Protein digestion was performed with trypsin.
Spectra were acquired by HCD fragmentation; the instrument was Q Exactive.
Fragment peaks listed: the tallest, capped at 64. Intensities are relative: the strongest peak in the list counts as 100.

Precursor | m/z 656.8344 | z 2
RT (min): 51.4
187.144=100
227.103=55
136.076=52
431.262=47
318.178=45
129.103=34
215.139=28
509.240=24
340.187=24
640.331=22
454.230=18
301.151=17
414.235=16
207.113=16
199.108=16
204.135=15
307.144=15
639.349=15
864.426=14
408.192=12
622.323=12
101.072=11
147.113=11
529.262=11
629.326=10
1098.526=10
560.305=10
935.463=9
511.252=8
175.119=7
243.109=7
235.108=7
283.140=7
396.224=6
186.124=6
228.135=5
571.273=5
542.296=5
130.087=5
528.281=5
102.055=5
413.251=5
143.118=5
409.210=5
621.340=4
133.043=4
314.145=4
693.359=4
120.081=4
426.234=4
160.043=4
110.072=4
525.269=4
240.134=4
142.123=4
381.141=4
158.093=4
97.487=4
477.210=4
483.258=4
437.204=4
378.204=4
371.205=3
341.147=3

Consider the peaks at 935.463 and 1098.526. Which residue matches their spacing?
gap=163.063; residue=tyrosine (Y); residue mass=163.063

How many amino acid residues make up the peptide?
Residues: 12.

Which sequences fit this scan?
TIYAGNAITTC[+57.0215]K [secure, 99%]

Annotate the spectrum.
| m/z | ion |
|---|---|
| 129.103 | y1-H2O |
| 130.087 | y1-NH3 |
| 133.043 | immonium C(cam) |
| 136.076 | immonium Y |
| 147.113 | y1 |
| 187.144 | a2 |
| 215.139 | b2 |
| 243.109 | AGN internal |
| 307.144 | y2 |
| 314.145 | AGNA internal |
| 378.204 | b3 |
| 408.192 | y3 |
| 509.240 | y4 |
| 622.323 | y5 |
| 693.359 | y6 |
| 864.426 | y8 |
| 935.463 | y9 |
| 1098.526 | y10 |

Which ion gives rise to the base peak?
Ion a2 is the peak at m/z 187.144: the first 2 residues (TI), charge 1+, minus CO.

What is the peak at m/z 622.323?
The annotation at m/z 622.323 is y5, which stands for the last 5 residues (ITTCK), charge 1+.